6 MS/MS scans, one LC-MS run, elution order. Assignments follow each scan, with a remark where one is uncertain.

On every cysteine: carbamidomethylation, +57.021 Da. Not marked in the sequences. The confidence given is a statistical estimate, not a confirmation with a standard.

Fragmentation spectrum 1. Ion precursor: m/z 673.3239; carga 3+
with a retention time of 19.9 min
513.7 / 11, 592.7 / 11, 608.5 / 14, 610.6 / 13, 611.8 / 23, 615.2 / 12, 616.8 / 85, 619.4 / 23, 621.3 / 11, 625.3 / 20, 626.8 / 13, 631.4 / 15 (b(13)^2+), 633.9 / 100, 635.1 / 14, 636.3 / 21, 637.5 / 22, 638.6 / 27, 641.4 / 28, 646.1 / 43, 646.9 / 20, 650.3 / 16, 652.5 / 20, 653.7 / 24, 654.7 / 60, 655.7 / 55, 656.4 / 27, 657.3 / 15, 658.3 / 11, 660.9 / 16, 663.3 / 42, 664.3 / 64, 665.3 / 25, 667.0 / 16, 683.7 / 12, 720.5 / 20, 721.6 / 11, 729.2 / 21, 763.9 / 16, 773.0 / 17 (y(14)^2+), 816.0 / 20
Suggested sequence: [Gln->pyro-Glu]-QTSSSSSTSRPATEEARPR, 65%

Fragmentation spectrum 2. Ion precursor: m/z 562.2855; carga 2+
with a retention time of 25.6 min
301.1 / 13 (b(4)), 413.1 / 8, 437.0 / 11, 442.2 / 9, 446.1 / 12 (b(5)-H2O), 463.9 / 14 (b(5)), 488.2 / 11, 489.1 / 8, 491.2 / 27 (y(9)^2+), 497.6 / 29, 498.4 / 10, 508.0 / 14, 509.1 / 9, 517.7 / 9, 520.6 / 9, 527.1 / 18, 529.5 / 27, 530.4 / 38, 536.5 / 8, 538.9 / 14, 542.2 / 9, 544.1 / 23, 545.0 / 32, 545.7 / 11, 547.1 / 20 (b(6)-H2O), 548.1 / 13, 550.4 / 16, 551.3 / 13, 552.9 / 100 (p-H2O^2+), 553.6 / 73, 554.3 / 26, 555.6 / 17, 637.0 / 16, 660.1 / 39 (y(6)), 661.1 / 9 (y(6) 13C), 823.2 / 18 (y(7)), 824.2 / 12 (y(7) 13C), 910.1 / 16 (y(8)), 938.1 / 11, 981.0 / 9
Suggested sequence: AAASYTPSVEK, 90%
Bond coverage: 4 of 10; Stretches of unproven order: T6-K11

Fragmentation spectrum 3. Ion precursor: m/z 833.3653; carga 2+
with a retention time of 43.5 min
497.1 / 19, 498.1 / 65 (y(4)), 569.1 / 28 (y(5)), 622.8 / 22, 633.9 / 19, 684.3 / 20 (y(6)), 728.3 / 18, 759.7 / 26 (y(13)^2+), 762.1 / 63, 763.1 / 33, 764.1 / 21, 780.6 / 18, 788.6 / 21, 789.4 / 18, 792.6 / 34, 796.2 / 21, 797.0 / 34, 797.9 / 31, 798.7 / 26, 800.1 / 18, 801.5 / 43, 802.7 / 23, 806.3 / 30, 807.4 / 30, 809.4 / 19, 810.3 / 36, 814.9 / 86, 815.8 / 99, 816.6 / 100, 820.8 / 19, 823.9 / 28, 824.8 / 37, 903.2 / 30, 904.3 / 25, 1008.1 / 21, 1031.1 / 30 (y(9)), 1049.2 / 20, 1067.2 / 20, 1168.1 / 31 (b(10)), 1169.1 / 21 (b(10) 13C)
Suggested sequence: M[Oxidation]VDSWTVM[Oxidation]DAPEPR, 35%

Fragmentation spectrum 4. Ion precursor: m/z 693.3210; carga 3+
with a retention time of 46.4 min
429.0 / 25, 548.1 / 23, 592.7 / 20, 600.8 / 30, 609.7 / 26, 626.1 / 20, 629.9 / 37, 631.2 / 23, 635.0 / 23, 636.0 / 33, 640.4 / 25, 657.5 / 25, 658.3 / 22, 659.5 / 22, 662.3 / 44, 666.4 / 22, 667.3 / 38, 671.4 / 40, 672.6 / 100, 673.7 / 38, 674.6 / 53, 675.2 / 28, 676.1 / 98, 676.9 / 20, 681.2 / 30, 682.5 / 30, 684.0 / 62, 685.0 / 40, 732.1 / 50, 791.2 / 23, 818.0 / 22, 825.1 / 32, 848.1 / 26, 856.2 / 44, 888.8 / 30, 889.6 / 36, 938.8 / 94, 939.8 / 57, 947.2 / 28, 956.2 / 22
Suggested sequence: not identified

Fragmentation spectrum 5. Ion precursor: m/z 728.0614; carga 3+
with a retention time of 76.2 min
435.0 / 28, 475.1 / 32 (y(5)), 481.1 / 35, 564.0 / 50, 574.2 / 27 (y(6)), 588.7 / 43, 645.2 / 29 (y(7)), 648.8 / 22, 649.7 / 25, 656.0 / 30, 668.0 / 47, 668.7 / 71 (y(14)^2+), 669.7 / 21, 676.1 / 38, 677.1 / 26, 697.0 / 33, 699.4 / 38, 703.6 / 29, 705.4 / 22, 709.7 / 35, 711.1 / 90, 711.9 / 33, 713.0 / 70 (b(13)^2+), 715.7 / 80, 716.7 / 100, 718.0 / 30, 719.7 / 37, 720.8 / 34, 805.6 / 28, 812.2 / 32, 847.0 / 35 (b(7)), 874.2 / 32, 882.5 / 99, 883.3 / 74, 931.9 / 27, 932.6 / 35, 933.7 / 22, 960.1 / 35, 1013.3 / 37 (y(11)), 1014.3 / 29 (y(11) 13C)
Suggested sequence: QFCAIINPPQAAILAVGAAEK, 60%

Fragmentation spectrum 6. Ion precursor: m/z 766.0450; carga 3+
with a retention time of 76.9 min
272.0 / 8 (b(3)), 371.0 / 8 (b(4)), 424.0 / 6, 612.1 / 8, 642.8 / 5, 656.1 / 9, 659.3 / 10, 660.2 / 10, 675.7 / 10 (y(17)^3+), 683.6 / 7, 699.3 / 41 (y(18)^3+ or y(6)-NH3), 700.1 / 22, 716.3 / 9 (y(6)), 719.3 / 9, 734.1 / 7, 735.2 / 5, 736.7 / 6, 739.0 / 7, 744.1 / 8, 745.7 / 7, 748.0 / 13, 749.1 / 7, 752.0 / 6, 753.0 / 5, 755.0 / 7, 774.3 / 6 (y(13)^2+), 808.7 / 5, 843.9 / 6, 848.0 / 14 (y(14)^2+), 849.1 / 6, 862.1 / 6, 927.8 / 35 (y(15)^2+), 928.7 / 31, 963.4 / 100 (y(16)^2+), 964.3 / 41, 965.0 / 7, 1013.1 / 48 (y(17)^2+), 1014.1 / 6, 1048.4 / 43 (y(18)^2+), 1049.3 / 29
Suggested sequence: SLAVACFDLSQFIQYHPSGR, 90%
Bond coverage: 7 of 19; Stretches of unproven order: S1-L2, D8-Q14, Y15-R20

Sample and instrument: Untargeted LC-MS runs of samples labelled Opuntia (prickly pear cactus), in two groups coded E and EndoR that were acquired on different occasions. Digestion of the proteins employed trypsin. These are CID spectra. MS2 resolution: low (0.5 m/z tolerance).